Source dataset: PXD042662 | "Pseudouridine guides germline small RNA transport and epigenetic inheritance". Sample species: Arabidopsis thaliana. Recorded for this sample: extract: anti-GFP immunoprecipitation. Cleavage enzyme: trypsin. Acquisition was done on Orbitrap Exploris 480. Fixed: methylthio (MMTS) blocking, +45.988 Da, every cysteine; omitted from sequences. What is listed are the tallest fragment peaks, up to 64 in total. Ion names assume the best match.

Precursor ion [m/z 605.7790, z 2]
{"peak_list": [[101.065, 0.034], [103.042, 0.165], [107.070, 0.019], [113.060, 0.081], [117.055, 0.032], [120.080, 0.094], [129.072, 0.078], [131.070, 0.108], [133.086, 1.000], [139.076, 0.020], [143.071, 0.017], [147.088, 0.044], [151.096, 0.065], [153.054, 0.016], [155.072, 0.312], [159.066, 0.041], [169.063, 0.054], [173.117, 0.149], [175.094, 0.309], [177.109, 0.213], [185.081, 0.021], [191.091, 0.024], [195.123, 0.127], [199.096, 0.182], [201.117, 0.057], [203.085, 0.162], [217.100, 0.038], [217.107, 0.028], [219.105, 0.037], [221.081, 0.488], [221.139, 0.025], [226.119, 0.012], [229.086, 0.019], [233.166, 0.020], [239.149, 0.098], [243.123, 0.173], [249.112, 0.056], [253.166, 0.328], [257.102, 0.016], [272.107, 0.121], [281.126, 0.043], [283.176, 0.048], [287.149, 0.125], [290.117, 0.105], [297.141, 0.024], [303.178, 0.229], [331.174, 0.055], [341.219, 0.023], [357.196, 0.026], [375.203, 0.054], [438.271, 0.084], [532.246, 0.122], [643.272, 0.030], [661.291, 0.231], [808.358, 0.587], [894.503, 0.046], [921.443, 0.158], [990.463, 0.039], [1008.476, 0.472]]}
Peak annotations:
y2	303.178
y4	532.246
y5	661.291
y6	808.358
y7	921.443
y8	1008.476
b2	203.085
b3	290.117
y8-H2O	990.463
b3-H2O	272.107
imm F	120.080
Peptide candidates:
1. AMSLFENDQR (very high)
PTMs: none
Molecular formula: C50H79N15O18S
Calculated monoisotopic mass: 1209.5448 Da
Error: -1.1 ppm
Share of listed intensity explained: 31%
Cleavages seen: 6 of 9
Observed mass: 1209.543 Da
Order not shown by the fragments: A1-M2, N7-D8, Q9-R10